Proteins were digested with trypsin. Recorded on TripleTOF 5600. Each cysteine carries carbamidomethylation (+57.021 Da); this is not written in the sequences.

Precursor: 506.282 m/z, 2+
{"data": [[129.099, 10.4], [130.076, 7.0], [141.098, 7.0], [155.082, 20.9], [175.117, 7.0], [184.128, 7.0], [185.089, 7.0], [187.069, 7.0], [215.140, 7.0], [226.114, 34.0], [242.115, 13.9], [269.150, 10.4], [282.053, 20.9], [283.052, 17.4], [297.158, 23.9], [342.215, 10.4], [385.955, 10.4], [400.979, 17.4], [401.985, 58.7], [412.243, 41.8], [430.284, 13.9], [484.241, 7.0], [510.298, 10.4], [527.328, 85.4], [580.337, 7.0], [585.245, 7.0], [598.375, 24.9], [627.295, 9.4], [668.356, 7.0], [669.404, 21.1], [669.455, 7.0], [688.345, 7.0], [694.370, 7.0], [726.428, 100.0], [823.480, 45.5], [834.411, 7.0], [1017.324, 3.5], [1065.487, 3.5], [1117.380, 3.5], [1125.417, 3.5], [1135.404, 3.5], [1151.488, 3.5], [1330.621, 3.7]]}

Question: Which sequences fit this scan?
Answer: TSPGAAPAAIR, 99%

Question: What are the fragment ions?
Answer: {"internal PG": 155.082, "y1": 175.117, "internal SPG": 242.115, "internal PGAA": 297.158, "y3-NH3": 342.215, "y9²⁺": 412.243, "y4": 430.284, "y5-NH3": 510.298, "y5": 527.328, "y6": 598.375, "y7": 669.404, "y8": 726.428, "y9": 823.480}

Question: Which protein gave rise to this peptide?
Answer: Macrophage-capping protein (CAPG, A0A5F9CDL7), residues 177 to 187.